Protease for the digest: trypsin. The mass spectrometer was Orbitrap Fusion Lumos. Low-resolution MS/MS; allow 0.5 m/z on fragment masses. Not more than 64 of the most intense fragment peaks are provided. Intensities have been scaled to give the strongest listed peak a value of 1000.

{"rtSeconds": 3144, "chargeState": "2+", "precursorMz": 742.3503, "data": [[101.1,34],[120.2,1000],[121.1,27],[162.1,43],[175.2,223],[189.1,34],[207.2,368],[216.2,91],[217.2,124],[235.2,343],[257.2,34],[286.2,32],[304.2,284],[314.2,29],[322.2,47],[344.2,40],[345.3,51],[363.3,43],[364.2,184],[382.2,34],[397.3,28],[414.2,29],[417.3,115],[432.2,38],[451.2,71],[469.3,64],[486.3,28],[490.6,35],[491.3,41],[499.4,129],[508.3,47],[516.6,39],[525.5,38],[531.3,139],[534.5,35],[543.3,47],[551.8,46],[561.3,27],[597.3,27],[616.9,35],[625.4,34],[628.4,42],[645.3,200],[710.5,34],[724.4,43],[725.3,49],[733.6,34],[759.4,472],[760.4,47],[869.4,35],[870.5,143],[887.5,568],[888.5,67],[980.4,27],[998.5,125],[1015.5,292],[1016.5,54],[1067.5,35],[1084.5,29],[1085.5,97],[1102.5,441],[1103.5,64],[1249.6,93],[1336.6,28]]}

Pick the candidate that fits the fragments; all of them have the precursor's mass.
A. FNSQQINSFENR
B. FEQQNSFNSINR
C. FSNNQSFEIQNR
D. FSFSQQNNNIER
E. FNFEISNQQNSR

D, i.e. FSFSQQNNNIER.

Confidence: 99%
Assignments: 175.2 [y1] | 304.2 [y2] | 417.3 [y3] | 531.3 [y4] | 645.3 [y5] | 759.4 [y6] | 887.5 [y7] | 1015.5 [y8] | 508.3 [y8(2+)] | 1102.5 [y9] | 551.8 [y9(2+)] | 1249.6 [y10] | 625.4 [y10(2+)] | 1336.6 [y11] | 235.2 [b2] | 382.2 [b3] | 469.3 [b4] | 597.3 [b5] | 725.3 [b6] | 1067.5 [b9] | 286.2 [y2-H2O] | 628.4 [y5-NH3] | 869.4 [y7-H2O] | 870.5 [y7-NH3] | 998.5 [y8-NH3] | 499.4 [y8-H2O(2+)] | 1084.5 [y9-H2O] | 1085.5 [y9-NH3] | 217.2 [b2-H2O] | 364.2 [b3-H2O] | 451.2 [b4-H2O] | 207.2 [a2] | 760.4 [y6+i] | 888.5 [y7+i] | 1016.5 [y8+i] | 1103.5 [y9+i]